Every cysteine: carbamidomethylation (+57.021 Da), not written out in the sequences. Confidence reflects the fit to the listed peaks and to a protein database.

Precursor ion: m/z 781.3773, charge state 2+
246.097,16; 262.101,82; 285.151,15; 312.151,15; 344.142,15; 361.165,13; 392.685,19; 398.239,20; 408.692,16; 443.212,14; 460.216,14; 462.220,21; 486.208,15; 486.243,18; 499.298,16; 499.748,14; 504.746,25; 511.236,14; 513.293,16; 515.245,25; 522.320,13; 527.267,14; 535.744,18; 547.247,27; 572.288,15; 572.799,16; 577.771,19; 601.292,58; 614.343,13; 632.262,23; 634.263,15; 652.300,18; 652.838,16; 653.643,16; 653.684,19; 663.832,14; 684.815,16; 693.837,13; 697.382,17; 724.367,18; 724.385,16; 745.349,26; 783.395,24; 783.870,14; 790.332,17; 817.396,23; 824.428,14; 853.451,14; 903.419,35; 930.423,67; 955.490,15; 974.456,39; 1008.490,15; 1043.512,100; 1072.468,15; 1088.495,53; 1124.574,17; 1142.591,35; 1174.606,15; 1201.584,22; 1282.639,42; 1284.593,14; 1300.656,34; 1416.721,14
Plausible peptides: {"GTPGFSGADLANLVNE": 0.99}
Formula: C67H104N18O25; Matched intensity: 28%; Backbone bonds with an ion: 8 of 15; Neutral mass: 1560.740 Da; Cleavage: one end was not made by the enzyme
Annotated peaks:
  262.101 y2
  1088.495 b12
  1282.639 b14-H2O
  974.456 b11
  903.419 b10
  1300.656 b14
  547.247 b6
  1201.584 b13
  398.239 ANLV internal
  790.332 b9
  344.142 y3-NH3
  460.216 b5
  361.165 y3

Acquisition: Derived from Caulobacter vibrioides NA1000. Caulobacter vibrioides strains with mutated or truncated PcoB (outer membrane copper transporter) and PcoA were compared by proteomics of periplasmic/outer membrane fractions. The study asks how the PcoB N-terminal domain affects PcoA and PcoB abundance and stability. Sample conditions: strain: NA1000; medium: PYE. enzyme=trypsin. MS used: timsTOF Pro.